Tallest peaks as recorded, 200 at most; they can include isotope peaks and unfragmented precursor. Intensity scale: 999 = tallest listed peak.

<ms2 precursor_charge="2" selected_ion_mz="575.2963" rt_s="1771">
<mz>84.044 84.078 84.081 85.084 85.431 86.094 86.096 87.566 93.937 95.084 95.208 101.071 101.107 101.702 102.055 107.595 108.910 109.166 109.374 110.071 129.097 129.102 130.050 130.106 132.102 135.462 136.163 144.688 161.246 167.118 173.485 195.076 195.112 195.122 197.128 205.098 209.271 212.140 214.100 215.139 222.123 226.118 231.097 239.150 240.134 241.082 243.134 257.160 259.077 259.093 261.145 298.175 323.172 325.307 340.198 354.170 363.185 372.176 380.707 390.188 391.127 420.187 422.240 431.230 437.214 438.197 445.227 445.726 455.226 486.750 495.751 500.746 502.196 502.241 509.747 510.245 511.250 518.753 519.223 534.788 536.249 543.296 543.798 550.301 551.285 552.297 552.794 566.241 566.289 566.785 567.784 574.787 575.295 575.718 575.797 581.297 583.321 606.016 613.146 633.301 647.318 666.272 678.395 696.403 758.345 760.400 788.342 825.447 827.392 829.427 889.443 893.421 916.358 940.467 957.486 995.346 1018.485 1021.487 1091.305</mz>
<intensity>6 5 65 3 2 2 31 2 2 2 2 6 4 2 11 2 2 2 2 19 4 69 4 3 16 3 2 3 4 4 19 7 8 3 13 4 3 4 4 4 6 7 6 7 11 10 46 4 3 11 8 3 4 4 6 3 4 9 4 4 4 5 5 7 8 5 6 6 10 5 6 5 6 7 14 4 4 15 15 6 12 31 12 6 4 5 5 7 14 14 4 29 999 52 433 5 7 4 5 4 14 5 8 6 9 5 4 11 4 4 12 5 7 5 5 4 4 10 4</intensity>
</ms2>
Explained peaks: precursor^2 = 575.295; precursor^2+i = 575.797; immonium K-17 = 84.081; y2-18 = 243.134; immonium L/I = 86.096; precursor-64^2 = 543.296; y1 = 132.102; b4 = 519.223; b5 = 647.318; precursor-18^2 = 566.289; precursor-18^2+i = 566.785; b8^2 = 509.747; b7 = 889.443; precursor-64^2+i = 543.798; b2-17 = 240.134; immonium E = 102.055; b7-64 = 825.447; y8 = 1021.487; b4-64 = 455.226; y3-18 = 372.176; y2 = 261.145; b2-18 = 239.150; b5-64 = 583.321; y8-18^2 = 502.241; immonium Q = 101.071; b3-64 = 340.198; b7^2+i = 445.726; b7^2 = 445.227; b6-64 = 696.403; immonium E-18 = 84.044; b4-17 = 502.196; b6 = 760.400; y8-64 = 957.486; y7 = 893.421; b8-18^2 = 500.746; int QM(ox)D = 391.127; b8^2+i = 510.245; b6^2 = 380.707; b2 = 257.160; b8 = 1018.485; y3 = 390.188; y7-64 = 829.427; a1 = 101.107; immonium K-17+i = 85.084
Putative peptide: KQM(ox)DKIEEL
How sure: 0.99
Mods: oxidation on M3 | Calculated monoisotopic mass: 1148.5747 Da | Mass error: +2.9 ppm | Intensity explained: 78% | Cleavages seen: 7 of 8 | Protein: Ankyrin repeat domain-containing protein 26 (ANKRD26, Q9UPS8) | Position in protein: 1307-1315 | Organism: Homo sapiens | Neutral mass: 1148.578 Da

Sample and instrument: The biological material was derived from Homo sapiens. The sample: run type: fraction series; strain: SK-N-MC expressing HLA-A*02:01; material: cells; health: Ewing sarcoma; treatment: interferon gamma; dose: 100 IU/mL; time: 24 h; extract: HLA class I peptides (bb7.2 immunoprecipitation); fraction: 6. These peptides were analyzed without prior protease digestion. Spectra were recorded on Orbitrap Fusion using HCD fragmentation.